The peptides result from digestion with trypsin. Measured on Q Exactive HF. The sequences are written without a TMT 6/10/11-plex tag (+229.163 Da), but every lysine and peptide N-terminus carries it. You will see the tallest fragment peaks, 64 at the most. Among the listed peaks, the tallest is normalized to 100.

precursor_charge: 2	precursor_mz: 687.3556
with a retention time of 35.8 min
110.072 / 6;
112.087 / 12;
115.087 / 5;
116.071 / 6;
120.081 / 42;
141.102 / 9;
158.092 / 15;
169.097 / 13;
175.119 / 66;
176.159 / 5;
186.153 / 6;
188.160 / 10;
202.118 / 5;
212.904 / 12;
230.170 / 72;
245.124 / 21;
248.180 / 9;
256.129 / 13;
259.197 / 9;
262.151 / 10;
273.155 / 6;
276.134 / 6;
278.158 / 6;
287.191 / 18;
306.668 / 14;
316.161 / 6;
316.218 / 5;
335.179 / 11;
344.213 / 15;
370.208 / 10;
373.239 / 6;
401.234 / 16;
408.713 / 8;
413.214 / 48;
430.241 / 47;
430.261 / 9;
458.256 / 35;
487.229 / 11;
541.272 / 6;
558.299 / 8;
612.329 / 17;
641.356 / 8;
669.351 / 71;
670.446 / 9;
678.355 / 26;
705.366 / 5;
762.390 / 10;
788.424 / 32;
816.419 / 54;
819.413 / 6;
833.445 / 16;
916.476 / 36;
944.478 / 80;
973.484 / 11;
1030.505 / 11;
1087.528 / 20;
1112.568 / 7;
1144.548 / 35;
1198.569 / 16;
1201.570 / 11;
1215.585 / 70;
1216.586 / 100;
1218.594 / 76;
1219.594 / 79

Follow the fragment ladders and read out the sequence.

Precursor neutral mass is 1372.697 Da (m/z 687.3556, charge state 2+).

Take water plus a proton (19.018) as the start and read the y series from the C-terminus:
y1 175.119: +156.101 = R
y2 262.151: +87.032 = S
y4 430.241: +168.090 = a mass that would fit A + P
y5 558.299: +128.058 = Q
y6 705.366: +147.067 = F
y7 762.390: +57.024 = G
y8 819.413: +57.023 = G
y10 973.484: +154.071 = a mass that would fit G + P
y11 1030.505: +57.021 = G
y12 1087.528: +57.023 = G
Gap between the last y ion and the whole peptide (MH+): 286.18 = G with the terminal +229.16

b series, N-terminal end first, starting from the mass of a proton (1.007):
b1 287.191: +286.184 = G with the terminal +229.16
b2 344.213: +57.022 = G
b3 401.234: +57.021 = G
b4 458.256: +57.022 = G
b6 612.329: +154.073 = a mass that would fit G + P
b7 669.351: +57.022 = G
b8 816.419: +147.068 = F
b9 944.478: +128.059 = Q
b11 1112.568: +168.090 = a mass that would fit A + P
Last b -> MH+ - H2O (whole peptide): 243.13 = a mass that would fit R + S

Across the two ladders, b 458.256 to the complement of y 819.413: 97.04 = P

The steps fix GGGGPGGFQ{168.090}SR, where a mass stands for residues that they leave open.

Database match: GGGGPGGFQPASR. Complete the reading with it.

Gap 168.090 -> PA (168.090)
Whole peptide: calculated 1372.705 Da, measured 1372.697.

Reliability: very strong, 99%
Annotated peaks: 112.087 Imm-R-NH3, 120.081 Imm-F, 141.102 int(PA-CO), 158.092 y1-NH3, 169.097 int(PA), 175.119 y1, 230.170 cleaved tag, 245.124 y2-NH3, 256.129 int(PAS), 259.197 a1, 262.151 y2, 276.134 int(FQ), 287.191 b1, 316.161 y3-NH3, 316.218 a2, 344.213 b2, 373.239 a3, 401.234 b3, 413.214 y4-NH3, 430.241 y4, 430.261 a4, 458.256 b4, 487.229 int(PGGFQ), 541.272 y5-NH3, 558.299 y5, 612.329 b6, 641.356 a7, 669.351 b7, 678.355 prec-H2O++, 705.366 y6, 762.390 y7, 788.424 a8, 816.419 b8, 819.413 y8, 916.476 a9, 944.478 b9, 973.484 y10, 1030.505 y11, 1087.528 y12, 1112.568 b11